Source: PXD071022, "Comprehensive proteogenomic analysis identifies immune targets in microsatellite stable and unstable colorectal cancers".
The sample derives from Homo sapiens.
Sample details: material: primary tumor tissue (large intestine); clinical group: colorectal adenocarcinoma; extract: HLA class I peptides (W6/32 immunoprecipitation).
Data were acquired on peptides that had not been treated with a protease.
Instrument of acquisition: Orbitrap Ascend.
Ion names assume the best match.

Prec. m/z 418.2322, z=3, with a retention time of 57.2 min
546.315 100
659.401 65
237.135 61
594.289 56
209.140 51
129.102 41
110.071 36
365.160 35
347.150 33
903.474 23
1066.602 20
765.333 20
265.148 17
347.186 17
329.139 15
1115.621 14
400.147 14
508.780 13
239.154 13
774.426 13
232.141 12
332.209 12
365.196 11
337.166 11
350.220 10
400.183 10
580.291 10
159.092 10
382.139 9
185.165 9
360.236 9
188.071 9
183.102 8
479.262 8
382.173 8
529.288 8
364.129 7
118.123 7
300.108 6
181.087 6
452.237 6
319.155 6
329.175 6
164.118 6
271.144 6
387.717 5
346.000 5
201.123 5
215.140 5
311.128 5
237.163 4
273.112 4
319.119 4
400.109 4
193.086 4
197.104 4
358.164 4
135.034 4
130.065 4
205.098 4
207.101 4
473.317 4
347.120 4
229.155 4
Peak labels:
  205.098 y1
  546.315 y4
  659.401 y5
  774.426 y6
  387.717 y6++
  903.474 y7
  452.237 y7++
  508.780 y8++
  1115.621 y9
  237.135 b2
  350.220 b3
  479.262 b4
  594.289 b5
  529.288 y4-NH3
  265.148 y4-NH3++
  332.209 b3-H2O
  209.140 a2
  358.164 internal-IED
  110.071 immonium H
  159.092 immonium W
Putative peptide: HVIEDIKGRW (confidence 0.99)
Precursor mass error: +1.9 ppm | Share of listed intensity explained: 55% | Bond coverage: 7 of 9 | Protein: DEP domain-containing protein 1A (DEPDC1, Q5TB30) | Protein positions: 83-92